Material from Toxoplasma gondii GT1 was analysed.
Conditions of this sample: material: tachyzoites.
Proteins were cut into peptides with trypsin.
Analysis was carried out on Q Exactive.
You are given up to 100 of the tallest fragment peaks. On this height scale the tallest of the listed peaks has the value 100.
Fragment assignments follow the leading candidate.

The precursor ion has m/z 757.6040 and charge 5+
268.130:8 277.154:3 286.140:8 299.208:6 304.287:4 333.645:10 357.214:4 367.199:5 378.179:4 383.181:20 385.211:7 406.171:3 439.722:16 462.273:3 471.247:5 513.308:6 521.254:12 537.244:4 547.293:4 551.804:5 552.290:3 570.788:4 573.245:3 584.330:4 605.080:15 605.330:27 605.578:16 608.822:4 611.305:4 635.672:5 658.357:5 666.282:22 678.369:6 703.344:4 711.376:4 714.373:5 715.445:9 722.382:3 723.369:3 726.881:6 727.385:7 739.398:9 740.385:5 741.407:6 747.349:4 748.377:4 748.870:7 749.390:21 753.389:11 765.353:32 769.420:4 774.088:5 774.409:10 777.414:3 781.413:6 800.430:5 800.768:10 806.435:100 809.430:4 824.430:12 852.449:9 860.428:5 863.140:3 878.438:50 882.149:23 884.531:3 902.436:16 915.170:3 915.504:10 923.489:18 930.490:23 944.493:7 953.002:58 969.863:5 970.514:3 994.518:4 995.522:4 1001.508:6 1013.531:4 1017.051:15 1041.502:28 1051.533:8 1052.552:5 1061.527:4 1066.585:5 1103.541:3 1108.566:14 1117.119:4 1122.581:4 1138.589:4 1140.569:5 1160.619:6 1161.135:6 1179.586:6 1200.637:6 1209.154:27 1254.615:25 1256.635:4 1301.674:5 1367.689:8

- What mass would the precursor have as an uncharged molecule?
  M = (m/z − 1.00728) × 5 = 3782.984 Da.

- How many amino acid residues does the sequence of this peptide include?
  35 amino acid residues.

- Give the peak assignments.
    547.293 y4
  1103.541 y10
  608.822 y11++
  658.357 y12++
  726.881 y13++
  953.002 y17++
  635.672 y17+++
  1017.051 y18++
  678.369 y18+++
  1066.585 y19++
  1117.119 y20++
  1160.619 y21++
  774.088 y21+++
  1209.154 y22++
  806.435 y22+++
  863.140 y24+++
  882.149 y25+++
  915.170 y26+++
  537.244 b5
  666.282 b6
  333.645 b6++
  765.353 b7
  383.181 b7++
  878.438 b8
  439.722 b8++
  1041.502 b9
  521.254 b9++
  1140.569 b10
  570.788 b10++
  1254.615 b12
  1367.689 b13
  944.493 y17-NH3++
  1200.637 y22-NH3++
  747.349 b7-H2O
  860.428 b8-H2O
  1179.586 b11-H2O
  1108.566 b21-NH3++
  268.130 int. PST-H2O
  277.154 int. LY
  286.140 int. PST
  385.211 int. PSTV
  513.308 int. PSTVK
  727.385 y13++ iso1
  915.504 y26+++ iso1

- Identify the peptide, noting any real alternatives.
  HSSPQEVLYVGGIPSTVKPQQVHVLGPTVSDESRR - 0.99
Likely co-fragmented peptide: YGGGAGGAAAASSLFEK (2+, m/z 757.37): b5 406.171, y7 781.413, y8 852.449, y9 923.489, y10 994.518